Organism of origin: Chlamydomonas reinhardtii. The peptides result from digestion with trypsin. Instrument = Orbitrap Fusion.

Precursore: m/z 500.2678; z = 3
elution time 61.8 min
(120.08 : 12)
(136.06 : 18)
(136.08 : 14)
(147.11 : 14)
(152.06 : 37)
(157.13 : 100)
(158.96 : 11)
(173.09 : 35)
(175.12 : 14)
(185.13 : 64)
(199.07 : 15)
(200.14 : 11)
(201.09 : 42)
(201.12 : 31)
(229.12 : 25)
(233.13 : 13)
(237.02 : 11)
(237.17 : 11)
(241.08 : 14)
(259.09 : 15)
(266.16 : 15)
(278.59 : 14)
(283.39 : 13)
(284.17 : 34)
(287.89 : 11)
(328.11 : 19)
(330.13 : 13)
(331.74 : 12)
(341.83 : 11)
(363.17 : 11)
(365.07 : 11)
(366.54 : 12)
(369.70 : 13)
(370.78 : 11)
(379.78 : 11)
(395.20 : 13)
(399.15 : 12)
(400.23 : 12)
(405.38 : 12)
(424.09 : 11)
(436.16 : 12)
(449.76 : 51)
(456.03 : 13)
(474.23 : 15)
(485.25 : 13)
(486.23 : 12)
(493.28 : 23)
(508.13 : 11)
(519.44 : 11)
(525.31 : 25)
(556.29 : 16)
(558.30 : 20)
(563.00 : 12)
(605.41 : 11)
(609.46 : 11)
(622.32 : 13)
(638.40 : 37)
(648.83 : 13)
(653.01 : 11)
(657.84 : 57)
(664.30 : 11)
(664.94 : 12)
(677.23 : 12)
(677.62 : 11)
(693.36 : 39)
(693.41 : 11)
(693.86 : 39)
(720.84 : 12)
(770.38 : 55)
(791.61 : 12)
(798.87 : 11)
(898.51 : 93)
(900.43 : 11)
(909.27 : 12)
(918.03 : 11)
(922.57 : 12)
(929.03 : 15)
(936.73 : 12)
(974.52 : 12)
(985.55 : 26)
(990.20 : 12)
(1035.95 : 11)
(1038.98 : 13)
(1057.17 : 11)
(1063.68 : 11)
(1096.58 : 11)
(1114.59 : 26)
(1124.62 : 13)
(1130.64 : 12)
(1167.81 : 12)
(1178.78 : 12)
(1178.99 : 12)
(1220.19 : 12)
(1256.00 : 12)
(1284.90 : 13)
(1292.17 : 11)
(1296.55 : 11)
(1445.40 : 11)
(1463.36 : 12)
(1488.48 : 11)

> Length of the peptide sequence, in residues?
The peptide is 13 residues long.

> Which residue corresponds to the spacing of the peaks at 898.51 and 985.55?
That is a gap of 87.04, so it matches serine (S) (residue mass 87.03).

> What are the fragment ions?
| m/z | ion |
|---|---|
| 147.11 | y1 +K |
| 284.17 | y2 +H |
| 525.31 | y4 +LQ |
| 638.40 | y5 +L |
| 898.51 | y7 +PY |
| 449.76 | y7^2 |
| 985.55 | y8 +S |
| 493.28 | y8^2 |
| 1114.59 | y9 +E |
| 622.32 | y10^2 +E |
| 657.84 | y11^2 +A |
| 693.36 | y12^2 +A |
| 185.13 | b2 +LA |
| 266.16 | y2-H2O |
| 395.20 | y3-NH3 |
| 1096.58 | y9-H2O |
| 648.83 | y11-H2O^2 |
| 157.13 | a2 |
| 330.13 | int(AEE) |
| 136.08 | immonium Y |
| 693.86 | y12^2 M+1 |

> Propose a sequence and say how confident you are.
LAAEESPYLLQHK (0.99)

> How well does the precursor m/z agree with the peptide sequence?
That is an error of -0.8 ppm, since the calculated m/z is 500.2682.

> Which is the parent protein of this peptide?
Spermatogenesis-associated protein 20-like TRX domain-containing protein (CHLRE_07g331250v5, A0A2K3DJW1), residues 271 to 283.

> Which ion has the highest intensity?
m/z 157.13: a2, the first 2 residues (LA), charge 1+, minus CO.

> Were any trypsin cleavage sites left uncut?
Zero missed sites.